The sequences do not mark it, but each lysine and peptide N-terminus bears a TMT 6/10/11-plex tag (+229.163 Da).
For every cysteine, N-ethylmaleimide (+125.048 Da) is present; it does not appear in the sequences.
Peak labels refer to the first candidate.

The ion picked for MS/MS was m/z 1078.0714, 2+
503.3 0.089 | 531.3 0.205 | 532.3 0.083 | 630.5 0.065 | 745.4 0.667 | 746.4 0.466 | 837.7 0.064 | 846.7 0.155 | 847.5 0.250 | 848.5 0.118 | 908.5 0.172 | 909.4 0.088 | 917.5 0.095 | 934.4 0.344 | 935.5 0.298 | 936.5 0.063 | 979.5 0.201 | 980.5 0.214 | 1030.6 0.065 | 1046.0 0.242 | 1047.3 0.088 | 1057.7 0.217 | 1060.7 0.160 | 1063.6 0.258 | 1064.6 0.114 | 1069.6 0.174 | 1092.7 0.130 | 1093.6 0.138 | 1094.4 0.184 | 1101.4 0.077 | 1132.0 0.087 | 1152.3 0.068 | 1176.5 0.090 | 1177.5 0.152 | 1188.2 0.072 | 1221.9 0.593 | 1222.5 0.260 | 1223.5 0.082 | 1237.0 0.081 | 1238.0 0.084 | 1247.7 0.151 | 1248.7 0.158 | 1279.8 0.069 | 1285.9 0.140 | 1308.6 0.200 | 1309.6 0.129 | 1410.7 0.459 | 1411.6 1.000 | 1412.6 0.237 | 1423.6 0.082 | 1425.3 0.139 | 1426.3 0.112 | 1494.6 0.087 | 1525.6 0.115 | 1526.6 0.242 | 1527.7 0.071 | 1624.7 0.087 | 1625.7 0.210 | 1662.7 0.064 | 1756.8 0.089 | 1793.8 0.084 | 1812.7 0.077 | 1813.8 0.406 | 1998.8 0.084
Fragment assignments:
- 847.5: y9
- 934.4: y10
- 1063.6: y11
- 1176.5: y12
- 1247.7: y13
- 1410.7: y14
- 1525.6: y15
- 1624.7: y16
- 1812.7: y18
- 531.3: b3
- 630.5: b4
- 745.4: b5
- 908.5: b6
- 979.5: b7
- 1092.7: b8
- 1308.6: b10
- 917.5: y10-NH3
- 503.3: a3
- 532.3: b3 isotope
- 848.5: y9 isotope
- 909.4: b6 isotope
- 1309.6: b10 isotope
Assignment: IGMVDYALESGGASVISTR
Confidence in the match: 0.99
Elemental formula: C90[13C]4H156N23[15N]O31S
Theoretical neutral mass: 2154.1194 Da
Intensity explained: 35%
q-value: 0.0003
Precursor neutral mass: 2154.128 Da
Order not shown by the fragments: G2-M3, G11-R19

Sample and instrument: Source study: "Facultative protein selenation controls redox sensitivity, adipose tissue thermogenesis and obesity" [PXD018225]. The origin of the sample is Mus musculus. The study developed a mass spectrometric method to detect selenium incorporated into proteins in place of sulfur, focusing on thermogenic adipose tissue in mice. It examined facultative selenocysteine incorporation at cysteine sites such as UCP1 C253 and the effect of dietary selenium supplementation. Protein digestion was performed with trypsin. Note that the data were acquired on LTQ Orbitrap Velos with CID fragmentation. Fragment m/z values are accurate only to about 0.5.